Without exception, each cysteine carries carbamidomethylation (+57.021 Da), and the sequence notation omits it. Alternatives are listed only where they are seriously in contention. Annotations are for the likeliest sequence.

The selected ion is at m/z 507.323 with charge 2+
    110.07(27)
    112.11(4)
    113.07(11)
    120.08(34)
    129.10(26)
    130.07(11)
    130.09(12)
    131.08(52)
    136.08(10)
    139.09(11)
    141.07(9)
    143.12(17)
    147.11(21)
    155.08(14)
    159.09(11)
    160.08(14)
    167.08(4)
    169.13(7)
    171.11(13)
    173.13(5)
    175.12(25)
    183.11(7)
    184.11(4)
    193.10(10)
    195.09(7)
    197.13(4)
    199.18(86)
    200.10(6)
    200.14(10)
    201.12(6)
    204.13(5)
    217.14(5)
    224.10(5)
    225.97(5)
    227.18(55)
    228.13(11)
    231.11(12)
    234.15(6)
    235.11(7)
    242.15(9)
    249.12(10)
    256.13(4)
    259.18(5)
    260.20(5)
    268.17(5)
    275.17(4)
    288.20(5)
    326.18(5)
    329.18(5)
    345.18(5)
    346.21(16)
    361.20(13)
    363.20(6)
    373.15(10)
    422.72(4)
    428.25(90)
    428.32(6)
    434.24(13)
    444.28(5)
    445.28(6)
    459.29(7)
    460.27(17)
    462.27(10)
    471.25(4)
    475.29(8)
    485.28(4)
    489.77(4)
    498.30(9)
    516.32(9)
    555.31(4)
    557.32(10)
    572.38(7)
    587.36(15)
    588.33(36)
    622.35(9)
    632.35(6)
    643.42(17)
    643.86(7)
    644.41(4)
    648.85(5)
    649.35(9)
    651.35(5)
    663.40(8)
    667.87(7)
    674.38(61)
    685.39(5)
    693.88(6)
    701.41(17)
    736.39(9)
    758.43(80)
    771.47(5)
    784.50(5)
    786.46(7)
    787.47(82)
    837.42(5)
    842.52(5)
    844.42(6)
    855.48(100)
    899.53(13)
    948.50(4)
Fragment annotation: 147.11 y1 +K, 204.13 y2 +G, 275.17 y3 +A, 346.21 y4 +A, 445.28 y5 +V, 516.32 y6 +A, 587.36 y7 +A, 674.38 y8 +S, 787.47 y9 +I, 227.18 b2 +LI, 129.10 y1-H2O, 130.09 y1-NH3, 329.18 y4-NH3, 428.25 y5-NH3, 199.18 a2, 200.10 int(AAG)
Top hit: LIISAAVAAGK
ID confidence: confident, 99%
Modifications: none
Monoisotopic mass: 1012.6281 Da
Bond coverage: 9 of 10
Observed mass: 1012.631 Da
Probable second peptide in the scan: LGAQALLGAAK/2 at m/z 506.81, with 171.11 b2, 242.15 b3, 459.29 y5, 572.38 y6, 771.47 y8, 899.53 y10

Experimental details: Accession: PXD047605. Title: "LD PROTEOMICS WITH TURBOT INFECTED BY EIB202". This one is from Scophthalmus maximus. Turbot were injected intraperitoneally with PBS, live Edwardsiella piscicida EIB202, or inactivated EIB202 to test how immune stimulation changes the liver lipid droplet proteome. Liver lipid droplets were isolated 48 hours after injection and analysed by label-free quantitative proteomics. Liver homogenised in sucrose buffer, lipid droplets purified by ultracentrifugation and washing, proteins extracted; 4D label-free LC-MS/MS on Q Exactive HF. Conditions of this sample: material: liver lipid droplets; time: 48 hours post-injection; treatment: PBS injection (control). Protein cleavage by trypsin. Acquisition details: instrument Q Exactive HF, fragmentation HCD.